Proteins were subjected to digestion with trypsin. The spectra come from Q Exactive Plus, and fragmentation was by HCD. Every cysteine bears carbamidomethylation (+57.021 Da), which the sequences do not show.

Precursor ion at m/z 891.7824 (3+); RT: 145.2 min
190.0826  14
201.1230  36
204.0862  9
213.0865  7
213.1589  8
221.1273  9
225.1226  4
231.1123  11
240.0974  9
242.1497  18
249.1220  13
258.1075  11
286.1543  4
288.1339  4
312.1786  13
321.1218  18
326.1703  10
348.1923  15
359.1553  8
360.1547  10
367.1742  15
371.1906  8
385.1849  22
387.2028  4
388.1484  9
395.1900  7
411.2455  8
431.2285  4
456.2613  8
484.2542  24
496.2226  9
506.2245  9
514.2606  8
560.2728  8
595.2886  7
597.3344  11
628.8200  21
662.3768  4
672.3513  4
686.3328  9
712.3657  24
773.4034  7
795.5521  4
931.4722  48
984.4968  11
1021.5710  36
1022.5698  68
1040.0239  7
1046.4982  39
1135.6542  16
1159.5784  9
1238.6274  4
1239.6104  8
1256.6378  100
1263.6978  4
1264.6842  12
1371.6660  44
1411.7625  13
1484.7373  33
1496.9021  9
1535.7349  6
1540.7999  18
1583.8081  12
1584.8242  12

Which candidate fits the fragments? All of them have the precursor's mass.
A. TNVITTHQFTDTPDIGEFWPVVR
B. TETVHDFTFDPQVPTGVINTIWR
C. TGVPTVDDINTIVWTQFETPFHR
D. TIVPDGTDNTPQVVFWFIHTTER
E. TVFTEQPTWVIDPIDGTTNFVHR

E - TVFTEQPTWVIDPIDGTTNFVHR. b and y ions matched to peaks: 0 for A, 0 for B, 1 for C, 0 for D and 17 for E.

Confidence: 99%
Peak labels:
- b2, 201.12
- int(DP), 213.09
- int(VI), 213.16
- int(FT-CO), 221.13
- int(FT-H2O), 231.11
- int(EQ-H2O), 240.10
- int(FT), 249.12
- int(EQ), 258.11
- int(WV), 286.15
- int(TW), 288.13
- y2, 312.18
- int(IDP), 326.17
- b3, 348.19
- int(TEQ), 359.16
- int(PTW-H2O), 367.17
- int(PTW), 385.18
- y6²⁺, 387.20
- y3, 411.25
- b4-H2O, 431.23
- int(PTWV), 484.25
- int(FTEQ), 506.22
- int(WVID), 514.26
- b5-H2O, 560.27
- int(PTWVI), 597.33
- y11²⁺, 628.82
- y5, 672.35
- y12²⁺, 686.33
- int(PTWVID), 712.37
- y6, 773.40
- y8, 931.47
- y17²⁺, 984.50
- y18-NH3²⁺, 1040.02
- y9, 1046.50
- y10, 1159.58
- y11-H2O, 1238.63
- y11-NH3, 1239.61
- y11, 1256.64
- y12, 1371.67
- y13, 1484.74
- y14, 1583.81
- y14 isotope, 1584.82